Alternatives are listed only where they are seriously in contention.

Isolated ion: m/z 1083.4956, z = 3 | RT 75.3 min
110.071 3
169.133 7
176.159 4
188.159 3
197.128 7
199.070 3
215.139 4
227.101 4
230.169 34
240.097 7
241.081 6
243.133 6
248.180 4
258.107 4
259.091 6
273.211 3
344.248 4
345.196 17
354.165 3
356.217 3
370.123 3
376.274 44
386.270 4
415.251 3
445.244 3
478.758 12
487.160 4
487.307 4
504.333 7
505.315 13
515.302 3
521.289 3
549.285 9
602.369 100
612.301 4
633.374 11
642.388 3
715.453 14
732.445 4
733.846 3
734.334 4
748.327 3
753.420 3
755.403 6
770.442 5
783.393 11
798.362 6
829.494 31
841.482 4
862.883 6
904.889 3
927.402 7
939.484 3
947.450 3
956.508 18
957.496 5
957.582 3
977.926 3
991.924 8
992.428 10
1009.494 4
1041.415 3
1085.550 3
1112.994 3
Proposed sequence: (tmt)-RAQGQADES(ph)S(ph)ENEEEEIELIPEK(tmt)
How sure: 0.99
Modified residues: a TMT 6/10/11-plex tag on the N-terminus, phosphorylation on S9, phosphorylation on S10 and a TMT 6/10/11-plex tag on K23; Monoisotopic mass: 3247.4576 Da; Precursor mass error: +2.3 ppm; Intensity explained: 55%; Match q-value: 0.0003; Organism: Homo sapiens; Neutral mass: 3247.465 Da
Annotation:
215.139 → internal EI-CO
227.101 → internal PE
230.169 → cleaved tag
241.081 → internal EE-H2O
243.133 → internal EI
259.091 → internal EE
356.217 → internal IEL
376.274 → y1
386.270 → b1
478.758 → b7^2
487.307 → y2-H2O
505.315 → y2
602.369 → y3
642.388 → b4
715.453 → y4
753.420 → b5-NH3
770.442 → b5
841.482 → b6
939.484 → b7-NH3
956.508 → b7
957.582 → y6
1085.550 → b8

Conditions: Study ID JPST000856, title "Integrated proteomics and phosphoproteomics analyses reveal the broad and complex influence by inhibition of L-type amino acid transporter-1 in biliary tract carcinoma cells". Taxon: Homo sapiens. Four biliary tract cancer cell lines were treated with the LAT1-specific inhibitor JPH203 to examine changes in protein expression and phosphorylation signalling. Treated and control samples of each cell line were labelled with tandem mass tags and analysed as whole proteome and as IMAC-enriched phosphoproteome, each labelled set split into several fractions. Experimental condition: strain: KKU-213; material: biliary tract cancer cells; extract: IMAC phosphopeptide enrichment. The proteins underwent trypsin digestion. What were the spectra measured on? Q Exactive.